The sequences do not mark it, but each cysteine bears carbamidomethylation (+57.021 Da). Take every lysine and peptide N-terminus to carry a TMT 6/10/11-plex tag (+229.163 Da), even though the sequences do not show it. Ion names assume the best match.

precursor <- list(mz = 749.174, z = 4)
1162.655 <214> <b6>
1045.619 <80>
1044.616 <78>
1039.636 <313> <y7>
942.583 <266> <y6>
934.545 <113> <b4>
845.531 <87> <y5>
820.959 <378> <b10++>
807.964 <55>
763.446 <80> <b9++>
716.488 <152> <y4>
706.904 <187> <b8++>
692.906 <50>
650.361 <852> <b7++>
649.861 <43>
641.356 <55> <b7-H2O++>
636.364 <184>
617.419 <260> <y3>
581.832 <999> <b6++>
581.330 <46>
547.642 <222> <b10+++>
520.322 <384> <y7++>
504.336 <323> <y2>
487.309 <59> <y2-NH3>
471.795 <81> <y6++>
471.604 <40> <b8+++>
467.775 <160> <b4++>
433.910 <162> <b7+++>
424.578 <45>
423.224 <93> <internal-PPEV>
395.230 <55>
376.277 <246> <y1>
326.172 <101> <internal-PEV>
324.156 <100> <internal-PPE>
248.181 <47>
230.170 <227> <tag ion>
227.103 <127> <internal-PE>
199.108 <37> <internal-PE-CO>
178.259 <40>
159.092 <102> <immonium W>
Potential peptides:
* KTMDIDHILDWQPPEVIQK 0.99
Bond coverage: 13 of 18; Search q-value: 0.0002; Residues the ladder does not order: K1-D4, I5-D6, W11-Q12

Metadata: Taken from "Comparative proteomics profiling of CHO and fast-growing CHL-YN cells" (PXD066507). Derived from Cricetulus griseus. The sample: tmt channels: CHO-K1-IgG cells, CHL-YN-IgG cells, lung tissue (triplicates); fraction: 12. The digest was prepared with trypsin. MS instrument: Orbitrap Fusion Lumos | fragmentation: HCD.